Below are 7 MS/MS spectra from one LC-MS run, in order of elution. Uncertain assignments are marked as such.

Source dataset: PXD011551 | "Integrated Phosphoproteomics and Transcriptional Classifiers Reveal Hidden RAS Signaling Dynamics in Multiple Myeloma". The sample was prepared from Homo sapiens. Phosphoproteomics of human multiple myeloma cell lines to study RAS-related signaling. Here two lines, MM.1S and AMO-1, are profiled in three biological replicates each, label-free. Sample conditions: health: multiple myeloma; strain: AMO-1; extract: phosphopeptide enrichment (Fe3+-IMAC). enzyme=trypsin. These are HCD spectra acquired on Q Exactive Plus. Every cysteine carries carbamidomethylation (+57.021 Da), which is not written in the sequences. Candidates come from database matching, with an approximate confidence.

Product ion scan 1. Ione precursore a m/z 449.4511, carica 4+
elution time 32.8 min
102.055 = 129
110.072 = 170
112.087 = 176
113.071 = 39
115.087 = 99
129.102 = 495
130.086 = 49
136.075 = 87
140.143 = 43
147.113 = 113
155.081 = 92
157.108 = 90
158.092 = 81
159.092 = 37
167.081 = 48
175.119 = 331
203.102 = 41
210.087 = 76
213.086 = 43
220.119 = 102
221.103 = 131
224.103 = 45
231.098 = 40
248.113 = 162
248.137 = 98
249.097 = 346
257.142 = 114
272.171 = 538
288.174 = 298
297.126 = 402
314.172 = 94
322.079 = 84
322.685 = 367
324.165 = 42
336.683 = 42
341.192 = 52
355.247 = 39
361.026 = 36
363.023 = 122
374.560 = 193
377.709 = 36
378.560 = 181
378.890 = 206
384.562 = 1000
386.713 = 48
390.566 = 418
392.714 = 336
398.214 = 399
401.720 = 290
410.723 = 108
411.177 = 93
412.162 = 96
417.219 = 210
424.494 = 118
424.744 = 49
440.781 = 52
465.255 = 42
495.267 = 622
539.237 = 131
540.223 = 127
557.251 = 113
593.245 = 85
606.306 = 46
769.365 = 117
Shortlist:
  QHYQKETESAPGS(ph)PR | highly likely
Theoretical neutral mass: 1793.7734 Da
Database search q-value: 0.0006
Protein's organism: Homo sapiens
Precursor neutral mass: 1793.775 Da
What each peak is: 175.119 [y1]; 272.171 [y2]; 593.245 [y5]; 297.126 [y5^2+]; 557.251 [b4]; 157.108 [y1-H2O]; 158.092 [y1-NH3]; 341.192 [y3-H3PO4]; 398.214 [y4-H3PO4]; 495.267 [y5-H3PO4]; 248.137 [y5-H3PO4^2+]; 248.113 [b2-H2O]; 249.097 [b2-NH3]; 411.177 [b3-H2O]; 412.162 [b3-NH3]; 539.237 [b4-H2O]; 540.223 [b4-NH3]; 322.079 [int. PGS(ph)]; 102.055 [imm E]; 110.072 [imm H]; 112.087 [imm R-NH3]; 136.075 [imm Y]

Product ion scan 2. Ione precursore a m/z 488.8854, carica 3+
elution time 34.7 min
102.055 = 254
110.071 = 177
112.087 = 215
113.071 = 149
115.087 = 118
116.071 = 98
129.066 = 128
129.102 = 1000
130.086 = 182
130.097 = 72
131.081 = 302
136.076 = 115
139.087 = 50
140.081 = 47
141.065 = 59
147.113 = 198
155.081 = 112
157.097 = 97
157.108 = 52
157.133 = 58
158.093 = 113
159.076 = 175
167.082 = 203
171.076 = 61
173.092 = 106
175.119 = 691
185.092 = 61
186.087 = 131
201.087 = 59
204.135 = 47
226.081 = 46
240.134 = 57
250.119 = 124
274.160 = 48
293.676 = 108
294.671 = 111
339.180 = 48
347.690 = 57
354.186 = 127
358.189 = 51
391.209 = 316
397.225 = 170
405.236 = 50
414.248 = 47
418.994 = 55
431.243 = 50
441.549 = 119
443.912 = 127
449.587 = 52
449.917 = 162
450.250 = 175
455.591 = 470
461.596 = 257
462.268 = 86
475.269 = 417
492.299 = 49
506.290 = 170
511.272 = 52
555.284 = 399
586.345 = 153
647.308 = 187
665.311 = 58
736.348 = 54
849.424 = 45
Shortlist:
  TS(ph)SCGVVHRPER | about even
  T(ph)SSCGVVHRPER | less likely
  TSS(ph)CGVVHRPER | less likely
Positional isomers that this scan does not fully resolve.
Protein's organism: Homo sapiens
Precursor neutral mass: 1463.634 Da
What each peak is under the best match: 175.119 [y1]; 347.690 [y5^2+]; 397.225 [y6^2+]; 475.269 [y8^2+]; 555.284 [y9^2+]; 157.108 [y1-H2O]; 158.093 [y1-NH3]; 339.180 [y5-NH3^2+]; 171.076 [b2-H3PO4]; 102.055 [imm E]; 110.071 [imm H]; 112.087 [imm R-NH3]

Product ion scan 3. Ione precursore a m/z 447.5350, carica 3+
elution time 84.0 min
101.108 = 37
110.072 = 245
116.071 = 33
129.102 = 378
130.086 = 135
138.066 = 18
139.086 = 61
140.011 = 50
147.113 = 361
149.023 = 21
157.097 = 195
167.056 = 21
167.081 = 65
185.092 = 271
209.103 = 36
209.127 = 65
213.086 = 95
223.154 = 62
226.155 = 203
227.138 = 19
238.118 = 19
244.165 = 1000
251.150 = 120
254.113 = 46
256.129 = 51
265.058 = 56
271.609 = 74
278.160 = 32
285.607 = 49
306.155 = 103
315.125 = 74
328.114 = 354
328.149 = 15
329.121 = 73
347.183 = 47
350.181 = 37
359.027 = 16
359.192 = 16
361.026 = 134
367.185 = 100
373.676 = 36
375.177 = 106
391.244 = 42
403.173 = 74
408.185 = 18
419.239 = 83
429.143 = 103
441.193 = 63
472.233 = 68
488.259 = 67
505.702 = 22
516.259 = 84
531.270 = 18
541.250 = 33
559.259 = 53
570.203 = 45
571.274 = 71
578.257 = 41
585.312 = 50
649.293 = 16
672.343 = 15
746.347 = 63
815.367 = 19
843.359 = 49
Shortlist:
  S(ph)PSPAHLPDDPK | more likely than not
  SPS(ph)PAHLPDDPK | less likely
Positional isomers that this scan does not fully resolve.
Protein's organism: Homo sapiens
Precursor neutral mass: 1339.583 Da
What each peak is under the best match: 147.113 [y1]; 244.165 [y2]; 359.192 [y3]; 571.274 [y5]; 265.058 [b2]; 329.121 [b6^2+]; 129.102 [y1-H2O]; 130.086 [y1-NH3]; 226.155 [y2-H2O]; 227.138 [y2-NH3]; 167.081 [b2-H3PO4]; 254.113 [b3-H3PO4]; 559.259 [b6-H3PO4]; 672.343 [b7-H3PO4]; 140.011 [a1]; 238.118 [int. SPA-H2O]; 256.129 [int. SPA]; 306.155 [int. PAH]; 328.114 [int. PDD]; 419.239 [int. PAHL]; 101.108 [imm K]; 110.072 [imm H]

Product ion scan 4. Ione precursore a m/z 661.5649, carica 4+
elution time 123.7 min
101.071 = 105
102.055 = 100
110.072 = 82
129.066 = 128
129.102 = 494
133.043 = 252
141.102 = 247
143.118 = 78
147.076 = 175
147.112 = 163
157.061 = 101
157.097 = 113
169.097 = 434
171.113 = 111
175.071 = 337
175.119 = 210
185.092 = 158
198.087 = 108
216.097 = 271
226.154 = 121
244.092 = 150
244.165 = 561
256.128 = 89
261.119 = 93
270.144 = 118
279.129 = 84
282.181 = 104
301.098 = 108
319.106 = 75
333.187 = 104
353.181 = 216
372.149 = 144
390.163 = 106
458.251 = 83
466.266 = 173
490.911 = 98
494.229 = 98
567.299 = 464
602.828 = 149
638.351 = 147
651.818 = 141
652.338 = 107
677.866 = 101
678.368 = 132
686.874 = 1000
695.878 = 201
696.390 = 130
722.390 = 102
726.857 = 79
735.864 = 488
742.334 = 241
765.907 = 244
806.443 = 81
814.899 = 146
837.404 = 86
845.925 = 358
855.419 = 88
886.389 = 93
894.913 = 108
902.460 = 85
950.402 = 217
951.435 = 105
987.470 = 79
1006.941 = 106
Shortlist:
  SSSQPSPAICSAPATLTPRS(ph)PHASR | more likely than not
  SSSQPSPAICSAPATLT(ph)PRSPHASR | less likely
  SSSQPSPAICSAPAT(ph)LTPRSPHASR | less likely
Positional isomers that this scan does not fully resolve.
Protein's organism: Homo sapiens
Precursor neutral mass: 2642.230 Da
What each peak is under the best match: 175.119 [y1]; 333.187 [y3]; 567.299 [y5]; 494.229 [y8^2+]; 651.818 [y11^2+]; 735.864 [y13^2+]; 490.911 [y13^3+]; 814.899 [y15^2+]; 894.913 [y16^2+]; 175.071 [b2]; 390.163 [b4]; 742.334 [b8]; 855.419 [b9]; 602.828 [y11-H3PO4^2+]; 638.351 [y12-H3PO4^2+]; 686.874 [y13-H3PO4^2+]; 726.857 [y13-H2O^2+]; 722.390 [y14-H3PO4^2+]; 765.907 [y15-H3PO4^2+]; 845.925 [y16-H3PO4^2+]; 902.460 [y17-H3PO4^2+]; 157.061 [b2-H2O]; 244.092 [b3-H2O]; 372.149 [b4-H2O]; 837.404 [b9-H2O]; 147.076 [a2]; 141.102 [int. PA-CO]; 157.097 [int. PS-CO]; 169.097 [int. PA]; 185.092 [int. PS]; 198.087 [int. SQ-H2O]; 216.097 [int. SQ]; 256.128 [int. SPA]; 270.144 [int. PAT]; 282.181 [int. PAI]; 301.098 [int. CSA-H2O]; 319.106 [int. CSA]; 353.181 [int. PSPA]; 466.266 [int. PSPAI]; 101.071 [imm Q]; 110.072 [imm H]; 133.043 [imm C(cam)]

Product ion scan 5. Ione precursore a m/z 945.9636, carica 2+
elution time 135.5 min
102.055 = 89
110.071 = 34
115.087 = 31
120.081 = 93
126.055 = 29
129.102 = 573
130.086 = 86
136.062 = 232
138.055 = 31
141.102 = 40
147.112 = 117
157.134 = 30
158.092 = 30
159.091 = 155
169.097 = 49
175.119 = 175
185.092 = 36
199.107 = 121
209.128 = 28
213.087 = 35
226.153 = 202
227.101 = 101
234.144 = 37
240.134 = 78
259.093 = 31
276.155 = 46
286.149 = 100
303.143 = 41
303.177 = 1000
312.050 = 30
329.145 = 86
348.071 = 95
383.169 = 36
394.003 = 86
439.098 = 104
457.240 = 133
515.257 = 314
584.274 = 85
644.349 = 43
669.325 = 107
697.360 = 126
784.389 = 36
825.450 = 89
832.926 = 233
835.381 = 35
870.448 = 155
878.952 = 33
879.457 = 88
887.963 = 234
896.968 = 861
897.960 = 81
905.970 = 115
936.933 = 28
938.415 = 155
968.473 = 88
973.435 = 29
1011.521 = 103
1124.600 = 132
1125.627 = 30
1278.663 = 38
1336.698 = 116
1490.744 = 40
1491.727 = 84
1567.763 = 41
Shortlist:
  KPSGSPDLWKLS(ph)PDQR | almost certain
Theoretical neutral mass: 1889.9037 Da
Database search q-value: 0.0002
Protein's organism: Homo sapiens
Precursor neutral mass: 1889.913 Da
What each peak is: 175.119 [y1]; 303.177 [y2]; 515.257 [y4]; 226.153 [b2]; 457.240 [b5]; 669.325 [b7]; 968.473 [b9]; 158.092 [y1-NH3]; 286.149 [y2-NH3]; 584.274 [y5-H3PO4]; 697.360 [y6-H3PO4]; 825.450 [y7-H3PO4]; 1011.521 [y8-H3PO4]; 1336.698 [y11-H3PO4]; 1567.763 [y14-H3PO4]; 784.389 [y14-H3PO4^2+]; 832.926 [y15-H3PO4^2+]; 209.128 [b2-NH3]; 1490.744 [b14-H3PO4]; 896.968 [parent-H3PO4^2+]; 185.092 [int. PS]; 213.087 [int. PD]; 329.145 [int. PSGS]; 159.091 [imm W]

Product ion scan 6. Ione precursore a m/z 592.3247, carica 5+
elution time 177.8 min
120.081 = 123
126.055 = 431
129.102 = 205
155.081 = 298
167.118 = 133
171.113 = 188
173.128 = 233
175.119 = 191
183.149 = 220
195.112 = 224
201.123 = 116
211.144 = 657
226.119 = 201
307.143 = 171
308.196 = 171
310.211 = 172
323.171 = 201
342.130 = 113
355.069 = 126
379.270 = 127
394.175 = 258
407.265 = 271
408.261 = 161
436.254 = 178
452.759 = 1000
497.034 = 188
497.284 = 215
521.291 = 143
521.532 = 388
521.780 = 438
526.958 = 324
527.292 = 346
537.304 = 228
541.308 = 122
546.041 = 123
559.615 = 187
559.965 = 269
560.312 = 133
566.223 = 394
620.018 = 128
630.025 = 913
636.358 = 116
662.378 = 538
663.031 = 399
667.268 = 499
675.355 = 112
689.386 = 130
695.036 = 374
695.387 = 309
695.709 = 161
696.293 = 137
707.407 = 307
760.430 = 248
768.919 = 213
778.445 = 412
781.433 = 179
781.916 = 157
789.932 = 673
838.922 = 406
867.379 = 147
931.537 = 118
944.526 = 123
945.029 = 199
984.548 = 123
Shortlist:
  TPPGALLGAPPPLVPAPRPSS(ph)PPRGPGPAR | more likely than not
  TPPGALLGAPPPLVPAPRPS(ph)SPPRGPGPAR | less likely
Positional isomers that this scan does not fully resolve.
Protein's organism: Homo sapiens
Precursor neutral mass: 2956.587 Da
What each peak is under the best match: 175.119 [y1]; 497.284 [y5]; 452.759 [y9^2+]; 838.922 [y16^2+]; 559.615 [y16^3+]; 695.036 [y20^3+]; 537.304 [b6]; 707.407 [b8]; 778.445 [b9]; 789.932 [y16-H3PO4^2+]; 760.430 [b9-H2O]; 171.113 [a2]; 226.119 [int. PGA]; 308.196 [int. PPL]; 310.211 [int. PLV]; 323.171 [int. PPGA]; 407.265 [int. PPLV]; 436.254 [int. PPGAL]

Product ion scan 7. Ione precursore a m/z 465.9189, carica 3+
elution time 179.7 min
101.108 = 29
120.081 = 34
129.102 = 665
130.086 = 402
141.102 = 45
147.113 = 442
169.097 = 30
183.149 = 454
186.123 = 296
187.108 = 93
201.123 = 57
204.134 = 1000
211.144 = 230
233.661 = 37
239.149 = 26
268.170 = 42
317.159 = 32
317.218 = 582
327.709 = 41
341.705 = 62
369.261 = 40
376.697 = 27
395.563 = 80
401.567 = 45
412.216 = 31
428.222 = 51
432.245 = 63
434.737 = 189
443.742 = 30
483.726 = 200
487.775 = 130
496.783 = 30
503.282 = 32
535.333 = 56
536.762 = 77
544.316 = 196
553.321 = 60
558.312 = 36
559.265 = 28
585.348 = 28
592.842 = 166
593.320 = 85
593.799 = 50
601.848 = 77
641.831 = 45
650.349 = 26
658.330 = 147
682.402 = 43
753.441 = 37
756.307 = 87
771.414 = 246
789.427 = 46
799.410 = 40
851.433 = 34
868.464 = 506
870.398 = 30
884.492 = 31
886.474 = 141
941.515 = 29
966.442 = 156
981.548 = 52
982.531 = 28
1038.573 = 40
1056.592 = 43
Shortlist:
  IPLVRS(ph)FADIGK | highly likely
  IPIVRS(ph)FADIGK | less likely
Mass alone cannot separate the I and L versions.
Theoretical neutral mass: 1394.7323 Da
Precursor neutral mass: 1394.735 Da
What each peak is under the best match: 147.113 [y1]; 204.134 [y2]; 317.218 [y3]; 432.245 [y4]; 503.282 [y5]; 650.349 [y6]; 536.762 [y9^2+]; 641.831 [y11^2+]; 428.222 [y11^3+]; 211.144 [b2]; 129.102 [y1-H2O]; 130.086 [y1-NH3]; 186.123 [y2-H2O]; 187.108 [y2-NH3]; 487.775 [y9-H3PO4^2+]; 544.316 [y10-H3PO4^2+]; 592.842 [y11-H3PO4^2+]; 981.548 [b9-H3PO4]; 183.149 [a2]; 369.261 [int. LVR]; 101.108 [imm K]; 120.081 [imm F]